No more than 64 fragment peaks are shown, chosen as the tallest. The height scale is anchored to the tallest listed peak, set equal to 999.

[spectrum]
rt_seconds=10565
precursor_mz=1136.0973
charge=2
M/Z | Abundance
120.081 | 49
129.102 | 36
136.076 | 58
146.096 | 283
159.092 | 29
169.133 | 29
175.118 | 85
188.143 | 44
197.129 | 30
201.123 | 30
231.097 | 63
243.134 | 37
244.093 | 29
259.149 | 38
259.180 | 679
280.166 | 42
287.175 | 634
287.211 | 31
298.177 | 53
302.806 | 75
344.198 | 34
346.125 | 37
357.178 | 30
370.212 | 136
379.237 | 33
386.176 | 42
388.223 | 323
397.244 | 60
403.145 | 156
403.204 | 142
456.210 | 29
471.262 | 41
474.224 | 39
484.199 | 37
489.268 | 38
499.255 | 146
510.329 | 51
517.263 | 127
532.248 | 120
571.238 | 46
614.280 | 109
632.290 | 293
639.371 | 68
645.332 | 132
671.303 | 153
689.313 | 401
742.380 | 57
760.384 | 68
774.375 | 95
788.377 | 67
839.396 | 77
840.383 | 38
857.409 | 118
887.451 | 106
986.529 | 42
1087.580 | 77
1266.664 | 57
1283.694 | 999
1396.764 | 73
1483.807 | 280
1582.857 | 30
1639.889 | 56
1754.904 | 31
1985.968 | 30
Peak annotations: y1 +R 175.118; y3 +NN 403.204; y4 +E 532.248; y5 +I 645.332; y6 +E 774.375; y7 +I 887.451; y8 +V 986.529; y9 +T 1087.580; y11 +PV 1283.694; y12 +I 1396.764; y13 +S 1483.807; y14 +V 1582.857; y15 +G 1639.889; y16 +D 1754.904; b2 +[Delta:H(2)C(2)]-IF 287.175; b3 +T 388.223; b4 +E 517.263; b5 +D 632.290; b6 +G 689.313; b7 +V 788.377; y3-NH3 386.176; y11-NH3 1266.664; b3-H2O 370.212; b4-H2O 499.255; b5-H2O 614.280; b6-H2O 671.303; b8-H2O 857.409; a2 259.180; a4 489.268; a7 760.384; int. PV-CO 169.133; int. PV 197.129; int. SI 201.123; int. TE 231.097; int. IE 243.134; int. EN 244.093; int. SIP-H2O 280.166; int. SIP 298.177; int. TED 346.125; int. IEN 357.178; int. VSIP 397.244; int. TEDG 403.145; int. PVTVI 510.329; int. PVTVIE 639.371; imm. F 120.081
First choice: [Delta:H(2)C(2)]-IFTEDGVSIPVTVIEIENNR [0.90]
Calculated monoisotopic mass: 2270.1794 Da
Explained intensity: 86%
Bond coverage: 16 of 19
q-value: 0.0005
Residues the ladder does not order: I1-F2, P10-V11

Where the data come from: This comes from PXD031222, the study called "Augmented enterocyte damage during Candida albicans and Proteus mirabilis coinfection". Species in the dataset: Candida albicans and Proteus mirabilis HI4320. The sample: strain: HI4320; medium: KBM cell culture medium; treatment: none (unconditioned medium); time: 5 h. The digesting enzyme was trypsin. Instrument: Q Exactive HF.